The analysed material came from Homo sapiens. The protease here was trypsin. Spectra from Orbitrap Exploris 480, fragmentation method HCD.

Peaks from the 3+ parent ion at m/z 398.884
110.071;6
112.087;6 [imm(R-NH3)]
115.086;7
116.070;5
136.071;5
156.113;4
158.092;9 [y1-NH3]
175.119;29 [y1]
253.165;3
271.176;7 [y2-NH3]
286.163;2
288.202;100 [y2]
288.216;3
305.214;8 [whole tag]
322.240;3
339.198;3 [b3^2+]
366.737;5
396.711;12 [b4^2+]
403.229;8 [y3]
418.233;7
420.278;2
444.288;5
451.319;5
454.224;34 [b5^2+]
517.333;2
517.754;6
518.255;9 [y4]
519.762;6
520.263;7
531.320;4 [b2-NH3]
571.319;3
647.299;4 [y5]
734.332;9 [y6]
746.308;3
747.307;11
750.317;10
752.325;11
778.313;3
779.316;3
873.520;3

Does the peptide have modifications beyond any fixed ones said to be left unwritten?
Yes, this peptide carries a TMTpro tag on the N-terminus.

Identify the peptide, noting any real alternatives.
1) [+304.2071]-RSEDDLR (firm, 99%)

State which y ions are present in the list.
y1, y2, y3, y4, y5 and y6.

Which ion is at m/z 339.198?
m/z 339.198 is due to b3^2+, that is, the first 3 residues (RSE), charge 2+.

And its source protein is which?
Desmoplakin (DSP, P15924), residues 1628 to 1634.

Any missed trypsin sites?
Missed cleavages: 1; C-terminal to R1.